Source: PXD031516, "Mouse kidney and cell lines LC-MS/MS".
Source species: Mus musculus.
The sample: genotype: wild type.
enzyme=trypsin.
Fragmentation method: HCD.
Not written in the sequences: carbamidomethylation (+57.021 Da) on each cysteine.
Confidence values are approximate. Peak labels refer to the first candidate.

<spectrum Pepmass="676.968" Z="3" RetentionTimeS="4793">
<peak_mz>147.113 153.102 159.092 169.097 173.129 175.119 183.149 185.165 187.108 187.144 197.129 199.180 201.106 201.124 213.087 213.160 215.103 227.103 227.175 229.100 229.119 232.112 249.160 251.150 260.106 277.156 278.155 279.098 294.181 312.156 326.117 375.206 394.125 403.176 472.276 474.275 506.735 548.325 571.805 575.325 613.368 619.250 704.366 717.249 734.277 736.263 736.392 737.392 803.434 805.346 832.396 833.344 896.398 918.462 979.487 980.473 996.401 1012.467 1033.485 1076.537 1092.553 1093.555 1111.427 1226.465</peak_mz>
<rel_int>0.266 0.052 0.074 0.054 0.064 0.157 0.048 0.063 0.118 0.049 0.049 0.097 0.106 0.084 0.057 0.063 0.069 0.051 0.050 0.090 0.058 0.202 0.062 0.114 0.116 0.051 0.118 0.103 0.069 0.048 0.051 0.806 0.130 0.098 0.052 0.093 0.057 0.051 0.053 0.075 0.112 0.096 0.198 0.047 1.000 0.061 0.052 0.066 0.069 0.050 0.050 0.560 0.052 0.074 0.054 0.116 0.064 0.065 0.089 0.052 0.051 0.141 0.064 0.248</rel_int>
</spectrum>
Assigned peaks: 147.113 y1 +K, 278.155 y2 +M, 375.206 y3 +P, 474.275 y4 +V, 575.325 y5 +T, 704.366 y6 +E, 803.434 y7 +V, 918.462 y8 +D, 1033.485 y9 +D, 403.176 b3 +RMD, 619.250 b5 +SE, 734.277 b6 +D, 833.344 b7 +V, 996.401 b8 +Y, 1111.427 b9 +D, 1226.465 b10 +D, 805.346 y14-NH3 2+, 717.249 b6-NH3, 173.129 internal-TV-CO, 187.108 internal-DV-CO, 197.129 internal-VP, 201.106 internal-PM-CO, 201.124 internal-TV, 215.103 internal-DV, 229.100 internal-PM, 229.119 internal-VE, 279.098 internal-YD, 394.125 internal-YDD
Candidate: RMDSEDVYDDVETVPMK
Probability correct: 99%
Could also be: none
Share of listed intensity explained: 65%
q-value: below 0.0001
Taxon: Mus musculus
Stretches of unproven order: R1-D3, S4-E5